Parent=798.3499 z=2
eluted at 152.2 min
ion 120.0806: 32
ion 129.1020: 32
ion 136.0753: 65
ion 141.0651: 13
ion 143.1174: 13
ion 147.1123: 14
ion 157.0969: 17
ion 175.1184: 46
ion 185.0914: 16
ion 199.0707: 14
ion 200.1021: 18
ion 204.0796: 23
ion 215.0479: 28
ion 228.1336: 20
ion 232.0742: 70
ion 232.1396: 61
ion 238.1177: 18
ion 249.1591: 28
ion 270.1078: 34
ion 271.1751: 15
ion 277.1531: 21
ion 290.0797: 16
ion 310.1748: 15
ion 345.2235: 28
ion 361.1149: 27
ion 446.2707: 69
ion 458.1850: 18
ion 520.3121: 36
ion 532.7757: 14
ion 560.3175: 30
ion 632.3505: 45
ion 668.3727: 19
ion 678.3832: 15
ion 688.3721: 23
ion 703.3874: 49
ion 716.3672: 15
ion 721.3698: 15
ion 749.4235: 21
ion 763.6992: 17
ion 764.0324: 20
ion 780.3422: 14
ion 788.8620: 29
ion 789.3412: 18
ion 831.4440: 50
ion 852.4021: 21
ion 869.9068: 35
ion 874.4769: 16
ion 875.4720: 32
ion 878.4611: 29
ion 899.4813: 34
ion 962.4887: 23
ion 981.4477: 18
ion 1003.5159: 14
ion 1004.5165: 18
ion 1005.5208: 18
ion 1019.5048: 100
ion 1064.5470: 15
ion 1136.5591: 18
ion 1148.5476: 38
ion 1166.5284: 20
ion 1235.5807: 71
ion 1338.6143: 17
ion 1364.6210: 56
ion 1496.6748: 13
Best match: AC[Carbamidomethyl]ESEGMQAWTIGR (secure)
Calculated monoisotopic mass: 1594.6868 Da
Mass error: -1.0 ppm
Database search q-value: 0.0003
Measured neutral mass: 1594.685 Da
Residues the ladder does not order: A1-C2
Assignments:
m/z 175.1184: y1
m/z 200.1021: int. QA
m/z 204.0796: a2
m/z 232.0742: b2
m/z 232.1396: y2
m/z 290.0797: int. C[Carbamidomethyl]E
m/z 345.2235: y3
m/z 361.1149: b3
m/z 446.2707: y4
m/z 632.3505: y5
m/z 703.3874: y6
m/z 789.3412: prec-H2O++
m/z 831.4440: y7
m/z 962.4887: y8
m/z 1019.5048: y9
m/z 1148.5476: y10
m/z 1235.5807: y11
m/z 1364.6210: y12

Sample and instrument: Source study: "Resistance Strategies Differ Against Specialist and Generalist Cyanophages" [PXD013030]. Experimental condition: organism: Synechococcus; treatment: cyanophage infection. Digest: trypsin. Instrument used: Q Exactive. Fragmentation used: HCD.